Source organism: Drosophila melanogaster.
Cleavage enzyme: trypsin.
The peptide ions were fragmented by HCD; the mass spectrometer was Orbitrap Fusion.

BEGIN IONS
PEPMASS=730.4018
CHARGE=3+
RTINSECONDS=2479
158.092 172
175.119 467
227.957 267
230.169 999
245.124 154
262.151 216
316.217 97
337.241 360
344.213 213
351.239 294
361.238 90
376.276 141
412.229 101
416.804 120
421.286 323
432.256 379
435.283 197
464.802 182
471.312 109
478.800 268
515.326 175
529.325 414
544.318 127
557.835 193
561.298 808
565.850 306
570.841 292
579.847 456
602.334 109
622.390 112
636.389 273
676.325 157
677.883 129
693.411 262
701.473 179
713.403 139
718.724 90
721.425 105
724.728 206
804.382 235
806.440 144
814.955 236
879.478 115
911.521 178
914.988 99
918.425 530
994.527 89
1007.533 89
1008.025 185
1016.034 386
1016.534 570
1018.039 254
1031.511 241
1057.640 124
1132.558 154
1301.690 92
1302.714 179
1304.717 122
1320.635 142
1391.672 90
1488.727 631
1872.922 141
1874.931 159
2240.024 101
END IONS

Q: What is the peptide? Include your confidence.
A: {"(tmt)-NK(tmt)PASTTLNQDEAVSR": "near certain"}

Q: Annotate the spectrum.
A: y1-NH3 = 158.092; y1 = 175.119; intact tag = 230.169; y2-NH3 = 245.124; y2 = 262.151; a1 = 316.217; b1 = 344.213; b2(2+) = 351.239; y4 = 432.256; b4(2+) = 435.283; b5(2+) = 478.800; b6(2+) = 529.325; y5 = 561.298; b7-H2O(2+) = 570.841; b7(2+) = 579.847; b8(2+) = 636.389; y6 = 676.325; b9(2+) = 693.411; b2 = 701.473; precursor-NH3(3+) = 724.728; y7 = 804.382; b11-NH3(2+) = 806.440; b11(2+) = 814.955; b12(2+) = 879.478; b13(2+) = 914.988; y8 = 918.425; y9 = 1031.511; b6 = 1057.640; y10 = 1132.558; y12 = 1320.635; y13 = 1391.672; y14 = 1488.727

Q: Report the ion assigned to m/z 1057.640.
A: For m/z 1057.640, the assignment is b6: the first 6 residues (NKPAST), charge 1+.

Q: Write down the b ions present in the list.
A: b1, b2, b4, b5, b6, b7, b8, b9, b11, b12 and b13.